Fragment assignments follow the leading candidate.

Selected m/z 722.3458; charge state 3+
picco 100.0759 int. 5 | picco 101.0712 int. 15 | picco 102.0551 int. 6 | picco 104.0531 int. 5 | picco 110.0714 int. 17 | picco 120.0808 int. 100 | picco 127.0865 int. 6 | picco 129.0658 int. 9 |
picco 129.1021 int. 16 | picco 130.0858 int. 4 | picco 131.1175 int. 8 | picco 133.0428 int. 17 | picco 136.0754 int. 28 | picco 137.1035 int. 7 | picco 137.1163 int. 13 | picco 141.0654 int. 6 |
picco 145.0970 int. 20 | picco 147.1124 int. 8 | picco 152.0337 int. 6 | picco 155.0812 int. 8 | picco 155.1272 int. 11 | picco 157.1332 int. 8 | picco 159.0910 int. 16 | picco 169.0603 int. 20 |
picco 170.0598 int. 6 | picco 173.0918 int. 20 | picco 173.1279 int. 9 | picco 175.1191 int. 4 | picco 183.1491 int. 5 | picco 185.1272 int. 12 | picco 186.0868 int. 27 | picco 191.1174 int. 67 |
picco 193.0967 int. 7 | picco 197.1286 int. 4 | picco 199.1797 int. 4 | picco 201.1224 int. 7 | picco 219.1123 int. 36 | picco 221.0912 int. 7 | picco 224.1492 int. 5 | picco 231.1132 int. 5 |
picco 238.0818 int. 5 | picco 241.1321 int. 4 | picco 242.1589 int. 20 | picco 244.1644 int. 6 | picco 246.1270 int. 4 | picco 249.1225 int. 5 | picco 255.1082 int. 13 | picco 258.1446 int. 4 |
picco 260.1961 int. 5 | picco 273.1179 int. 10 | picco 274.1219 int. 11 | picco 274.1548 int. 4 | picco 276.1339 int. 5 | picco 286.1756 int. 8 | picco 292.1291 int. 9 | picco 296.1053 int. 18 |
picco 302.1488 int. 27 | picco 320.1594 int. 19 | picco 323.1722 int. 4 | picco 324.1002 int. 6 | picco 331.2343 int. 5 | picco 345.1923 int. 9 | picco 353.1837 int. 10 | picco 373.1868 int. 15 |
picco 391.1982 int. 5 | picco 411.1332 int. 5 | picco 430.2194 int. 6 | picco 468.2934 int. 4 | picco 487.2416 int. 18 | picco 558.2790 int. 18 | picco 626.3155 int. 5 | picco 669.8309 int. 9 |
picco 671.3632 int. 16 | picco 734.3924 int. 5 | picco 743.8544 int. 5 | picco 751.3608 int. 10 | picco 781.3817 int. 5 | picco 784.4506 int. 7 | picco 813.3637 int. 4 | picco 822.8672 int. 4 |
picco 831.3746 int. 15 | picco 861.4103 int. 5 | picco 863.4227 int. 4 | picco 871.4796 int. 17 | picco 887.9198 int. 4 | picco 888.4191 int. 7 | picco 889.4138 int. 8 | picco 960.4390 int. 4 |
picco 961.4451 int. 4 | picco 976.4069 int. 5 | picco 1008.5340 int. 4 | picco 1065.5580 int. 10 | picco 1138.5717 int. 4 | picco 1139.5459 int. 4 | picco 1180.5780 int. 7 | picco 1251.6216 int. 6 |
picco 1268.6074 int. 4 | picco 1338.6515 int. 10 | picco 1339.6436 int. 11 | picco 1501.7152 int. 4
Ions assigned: 155.1272 y1 +K[+8.0142], 242.1589 y2 +S, 430.2194 y4 +GM, 487.2416 y5 +G, 558.2790 y6 +A, 671.3632 y7 +L, 784.4506 y8 +I, 871.4796 y9 +S, 1008.5340 y10 +H, 1065.5580 y11 +G, 1180.5780 y12 +D, 1251.6216 y13 +A, 626.3155 y13^2, 1338.6515 y14 +S, 669.8309 y14^2, 1501.7152 y15 +Y, 751.3608 y15^2, 831.3746 y16^2 +C[+57.0215], 887.9198 y17^2 +L, 219.1123 b2 +AF, 320.1594 b3 +T, 391.1982 b4 +A, 137.1163 y1-H2O, 224.1492 y2-H2O, 822.8672 y16-NH3^2, 302.1488 b3-H2O, 373.1868 b4-H2O, 191.1174 a2, 101.0712 int(AG-CO), 129.0658 int(AG), 145.0970 int(TA-CO), 155.0812 int(TA-H2O), 157.1332 int(AL-CO), 173.0918 int(TA), 173.1279 int(SI-CO), 185.1272 int(AL), 186.0868 int(AGG), 201.1224 int(SI), 231.1132 int(FT-H2O), 246.1270 int(LC[+57.0215]-CO), 249.1225 int(FT), 274.1219 int(LC[+57.0215]), 286.1756 int(TAL), 296.1053 int(C[+57.0215]Y-CO), 324.1002 int(C[+57.0215]Y), 411.1332 int(C[+57.0215]YS), 104.0531 M immonium, 110.0714 H immonium, 120.0808 F immonium, 133.0428 C(cam) immonium, 136.0754 Y immonium, 888.4191 y17^2+i, 1339.6436 y14+i
Ranking:
1. AFTALC[+57.0215]YSADGHSILAGGMSK[+8.0142]	0.99
Modifications: carbamidomethylation on C6 and a heavy SILAC label on K21 | Matched intensity: 72% | Taxon: Homo sapiens | Precursor neutral mass: 2164.016 Da | Stretches of unproven order: A1-F2, G18-M19

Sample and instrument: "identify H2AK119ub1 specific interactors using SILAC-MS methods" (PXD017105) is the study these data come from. The analysed material came from Homo sapiens. Digested with trypsin. MS2 spectra: HCD, acquired on Q Exactive.